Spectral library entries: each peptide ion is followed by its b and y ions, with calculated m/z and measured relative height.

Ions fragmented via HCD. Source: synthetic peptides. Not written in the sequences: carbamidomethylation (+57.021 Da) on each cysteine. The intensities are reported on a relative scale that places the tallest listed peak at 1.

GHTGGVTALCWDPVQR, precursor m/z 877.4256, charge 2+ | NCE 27
* m_z 175.119 rel 0.10 ion y1
* m_z 195.088 rel 0.52 ion b2
* m_z 296.135 rel 0.27 ion b3
* m_z 303.178 rel 0.06 ion y2
* m_z 353.157 rel 0.07 ion b4
* m_z 410.178 rel 0.08 ion b5
* m_z 499.299 rel 1.00 ion y4
* m_z 509.247 rel 0.32 ion b6
* m_z 610.294 rel 0.09 ion b7
* m_z 614.326 rel 0.12 ion y5
* m_z 681.331 rel 0.14 ion b8
* m_z 794.416 rel 0.15 ion b9
* m_z 800.405 rel 0.14 ion y6
* m_z 954.446 rel 0.08 ion b10
* m_z 960.436 rel 0.28 ion y7
* m_z 1073.520 rel 0.21 ion y8
* m_z 1140.526 rel 0.06 ion b11
* m_z 1144.557 rel 0.20 ion y9
* m_z 1245.604 rel 0.45 ion y10
* m_z 1255.552 rel 0.41 ion b12
* m_z 1344.673 rel 0.06 ion y11
* m_z 1401.694 rel 0.09 ion y12
* m_z 1451.674 rel 0.03 ion b14
* m_z 1458.716 rel 0.29 ion y13
* m_z 1559.763 rel 0.43 ion y14

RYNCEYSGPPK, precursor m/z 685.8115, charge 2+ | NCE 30
* m_z 147.113 rel 0.03 ion y1
* m_z 244.166 rel 0.13 ion y2
* m_z 341.218 rel 0.38 ion y3
* m_z 362.148 rel 0.02 ion b5^2+
* m_z 398.240 rel 0.17 ion y4
* m_z 434.215 rel 0.03 ion b3
* m_z 443.679 rel 0.02 ion b6^2+
* m_z 485.272 rel 0.08 ion y5
* m_z 487.195 rel 0.03 ion b7^2+
* m_z 515.706 rel 0.03 ion b8^2+
* m_z 564.232 rel 0.03 ion b9^2+
* m_z 594.245 rel 0.03 ion b4
* m_z 612.759 rel 0.01 ion b10^2+
* m_z 648.335 rel 0.06 ion y6
* m_z 723.288 rel 0.20 ion b5
* m_z 886.351 rel 0.10 ion b6
* m_z 937.408 rel 0.01 ion y8
* m_z 973.383 rel 0.17 ion b7
* m_z 1030.405 rel 1.00 ion b8
* m_z 1051.451 rel 0.01 ion y9
* m_z 1127.458 rel 0.06 ion b9
* m_z 1214.515 rel 0.03 ion y10

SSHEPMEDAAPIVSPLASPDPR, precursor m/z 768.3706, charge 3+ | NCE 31
* m_z 175.119 rel 0.03 ion y1
* m_z 272.172 rel 1.00 ion y2
* m_z 312.130 rel 0.03 ion b3
* m_z 426.732 rel 0.05 ion y8^2+
* m_z 441.173 rel 0.12 ion b4
* m_z 457.171 rel 0.04 ion b8^2+
* m_z 470.248 rel 0.01 ion y9^2+
* m_z 484.251 rel 0.03 ion y4
* m_z 492.690 rel 0.07 ion b9^2+
* m_z 528.209 rel 0.07 ion b10^2+
* m_z 538.226 rel 0.01 ion b5
* m_z 571.283 rel 0.07 ion y5
* m_z 576.735 rel 0.12 ion b11^2+
* m_z 624.851 rel 0.03 ion y12^2+
* m_z 633.277 rel 0.03 ion b12^2+
* m_z 642.321 rel 0.08 ion y6
* m_z 669.266 rel 0.02 ion b6
* m_z 726.327 rel 0.01 ion b14^2+
* m_z 755.405 rel 0.04 ion y7
* m_z 798.309 rel 0.03 ion b7
* m_z 852.457 rel 0.34 ion y8
* m_z 913.336 rel 0.04 ion b8
* m_z 939.489 rel 0.24 ion y9
* m_z 984.373 rel 0.11 ion b9
* m_z 1038.558 rel 0.13 ion y10
* m_z 1055.410 rel 0.36 ion b10
* m_z 1151.642 rel 0.03 ion y11
* m_z 1248.695 rel 0.08 ion y12
* m_z 1265.547 rel 0.06 ion b12
* m_z 1364.615 rel 0.02 ion b13
* m_z 1451.647 rel 0.01 ion b14

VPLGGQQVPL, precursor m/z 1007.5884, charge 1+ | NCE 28
* m_z 229.155 rel 0.03 ion y2
* m_z 552.314 rel 0.08 ion b6
* m_z 680.373 rel 0.53 ion b7
* m_z 779.441 rel 1.00 ion b8
* m_z 876.494 rel 0.02 ion b9
* m_z 908.520 rel 0.02 ion y9

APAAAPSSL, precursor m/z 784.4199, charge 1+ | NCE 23
* m_z 169.097 rel 0.03 ion b2
* m_z 240.134 rel 0.05 ion b3
* m_z 311.171 rel 0.17 ion b4
* m_z 382.208 rel 1.00 ion b5
* m_z 403.219 rel 1.00 ion y4
* m_z 474.256 rel 0.25 ion y5
* m_z 479.261 rel 0.05 ion b6
* m_z 545.293 rel 0.08 ion y6
* m_z 566.293 rel 0.07 ion b7
* m_z 616.330 rel 0.02 ion y7
* m_z 653.325 rel 0.15 ion b8
* m_z 713.383 rel 0.05 ion y8

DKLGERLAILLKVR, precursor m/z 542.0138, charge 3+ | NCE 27
* m_z 175.119 rel 0.06 ion y1
* m_z 244.129 rel 0.17 ion b2
* m_z 258.187 rel 0.03 ion y4^2+
* m_z 274.187 rel 0.03 ion y2
* m_z 314.729 rel 0.05 ion y5^2+
* m_z 350.193 rel 0.01 ion b6^2+
* m_z 357.213 rel 0.09 ion b3
* m_z 371.271 rel 0.02 ion y6^2+
* m_z 402.282 rel 0.07 ion y3
* m_z 442.253 rel 0.07 ion b8^2+
* m_z 498.795 rel 0.15 ion b9^2+
* m_z 515.366 rel 0.15 ion y4
* m_z 555.338 rel 0.13 ion b10^2+
* m_z 605.903 rel 0.04 ion y10^2+
* m_z 611.880 rel 0.03 ion b11^2+
* m_z 628.450 rel 0.10 ion y5
* m_z 634.414 rel 0.64 ion y11^2+
* m_z 675.927 rel 0.02 ion b12^2+
* m_z 690.956 rel 1.00 ion y12^2+
* m_z 725.461 rel 0.01 ion b13^2+
* m_z 741.535 rel 0.04 ion y6
* m_z 883.500 rel 0.02 ion b8
* m_z 996.584 rel 0.03 ion b9

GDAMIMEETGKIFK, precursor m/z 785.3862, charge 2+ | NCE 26
* m_z 147.113 rel 0.11 ion y1
* m_z 244.093 rel 0.38 ion b3
* m_z 294.181 rel 0.19 ion y2
* m_z 375.133 rel 0.47 ion b4
* m_z 407.265 rel 0.09 ion y3
* m_z 488.217 rel 0.24 ion b5
* m_z 535.360 rel 0.01 ion y4
* m_z 541.781 rel 0.07 ion y9^2+
* m_z 592.382 rel 0.08 ion y5
* m_z 598.323 rel 0.20 ion y10^2+
* m_z 619.258 rel 0.06 ion b6
* m_z 663.843 rel 0.12 ion y11^2+
* m_z 693.429 rel 0.20 ion y6
* m_z 699.362 rel 0.25 ion y12^2+
* m_z 748.300 rel 0.05 ion b7
* m_z 756.875 rel 0.04 ion y13^2+
* m_z 822.472 rel 0.19 ion y7
* m_z 877.343 rel 0.05 ion b8
* m_z 951.515 rel 0.41 ion y8
* m_z 978.391 rel 0.02 ion b9
* m_z 1082.555 rel 1.00 ion y9
* m_z 1163.507 rel 0.03 ion b11
* m_z 1195.639 rel 0.39 ion y10
* m_z 1276.591 rel 0.11 ion b12
* m_z 1326.680 rel 0.04 ion y11
* m_z 1423.660 rel 0.05 ion b13

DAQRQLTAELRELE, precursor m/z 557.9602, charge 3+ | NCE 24
* m_z 148.060 rel 0.54 ion y1
* m_z 187.071 rel 0.16 ion b2
* m_z 261.145 rel 0.09 ion y2
* m_z 300.148 rel 0.20 ion b5^2+
* m_z 315.130 rel 0.03 ion b3
* m_z 330.190 rel 0.03 ion y5^2+
* m_z 356.690 rel 0.36 ion b6^2+
* m_z 390.187 rel 0.04 ion y3
* m_z 394.711 rel 0.06 ion y6^2+
* m_z 407.214 rel 0.87 ion b7^2+
* m_z 430.230 rel 0.18 ion y7^2+
* m_z 442.733 rel 0.20 ion b8^2+
* m_z 480.753 rel 0.16 ion y8^2+
* m_z 507.254 rel 0.21 ion b9^2+
* m_z 537.295 rel 0.03 ion y9^2+
* m_z 546.288 rel 0.41 ion y4
* m_z 563.796 rel 0.04 ion b10^2+
* m_z 599.290 rel 0.31 ion b5
* m_z 641.847 rel 0.13 ion b11^2+
* m_z 659.372 rel 0.54 ion y5
* m_z 679.375 rel 0.17 ion y11^2+
* m_z 706.368 rel 0.64 ion b12^2+
* m_z 712.374 rel 0.44 ion b6
* m_z 743.405 rel 0.36 ion y12^2+
* m_z 762.910 rel 1.00 ion b13^2+
* m_z 788.415 rel 0.64 ion y6
* m_z 813.421 rel 0.23 ion b7
* m_z 859.452 rel 0.86 ion y7
* m_z 884.458 rel 0.12 ion b8
* m_z 960.500 rel 0.48 ion y8
* m_z 1013.501 rel 0.08 ion b9
* m_z 1073.584 rel 0.01 ion y9